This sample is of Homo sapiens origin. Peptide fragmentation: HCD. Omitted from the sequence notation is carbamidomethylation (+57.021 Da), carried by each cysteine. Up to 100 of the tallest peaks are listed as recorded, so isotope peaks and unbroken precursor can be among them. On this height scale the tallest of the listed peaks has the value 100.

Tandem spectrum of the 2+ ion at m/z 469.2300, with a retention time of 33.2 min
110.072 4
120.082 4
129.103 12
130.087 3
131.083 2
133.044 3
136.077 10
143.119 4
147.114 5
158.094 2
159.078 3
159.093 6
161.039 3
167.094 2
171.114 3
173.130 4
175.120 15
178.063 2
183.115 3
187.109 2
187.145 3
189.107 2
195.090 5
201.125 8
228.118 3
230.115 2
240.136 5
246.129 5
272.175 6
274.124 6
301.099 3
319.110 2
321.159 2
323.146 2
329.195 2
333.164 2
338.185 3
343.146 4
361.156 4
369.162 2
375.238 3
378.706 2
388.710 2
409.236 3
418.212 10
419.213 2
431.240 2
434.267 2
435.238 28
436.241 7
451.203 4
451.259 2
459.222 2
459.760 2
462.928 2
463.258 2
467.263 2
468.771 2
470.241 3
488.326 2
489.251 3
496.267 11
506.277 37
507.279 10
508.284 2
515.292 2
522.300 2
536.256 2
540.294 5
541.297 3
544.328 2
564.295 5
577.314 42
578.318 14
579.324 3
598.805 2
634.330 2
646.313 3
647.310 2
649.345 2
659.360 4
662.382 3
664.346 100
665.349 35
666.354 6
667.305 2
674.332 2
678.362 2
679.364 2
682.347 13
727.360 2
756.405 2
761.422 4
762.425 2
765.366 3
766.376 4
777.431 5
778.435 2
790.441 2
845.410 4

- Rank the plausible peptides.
  CISAAPYR
Match probability: 0.90

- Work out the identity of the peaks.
  175.120 -> y1, 338.185 -> y2, 435.238 -> y3, 506.277 -> y4, 577.314 -> y5, 664.346 -> y6, 777.431 -> y7, 274.124 -> b2, 361.156 -> b3, 158.094 -> y1-NH3, 321.159 -> y2-NH3, 418.212 -> y3-NH3, 489.251 -> y4-NH3, 343.146 -> b3-H2O, 133.044 -> a1, 246.129 -> a2, 333.164 -> a3, 131.083 -> SA-CO internal, 159.078 -> SA internal, 173.130 -> IS-CO internal, 183.115 -> IS-H2O internal, 201.125 -> IS internal, 230.115 -> SAA internal, 240.136 -> AAP internal, 136.077 -> immonium Y, 419.213 -> y3-NH3 M+1, 436.241 -> y3 M+1, 507.279 -> y4 M+1, 508.284 -> y4 M+2, 578.318 -> y5 M+1, 579.324 -> y5 M+2, 665.349 -> y6 M+1, 666.354 -> y6 M+2, 778.435 -> y7 M+1

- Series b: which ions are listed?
  b2 and b3.

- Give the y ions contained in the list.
  y1, y2, y3, y4, y5, y6 and y7.

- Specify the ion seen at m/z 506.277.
  m/z 506.277 is identified as y4, representing the last 4 residues (APYR), charge 1+.

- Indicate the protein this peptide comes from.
  Keratin, type II cuticular Hb5 (KRT85, P78386), residues 33 to 40.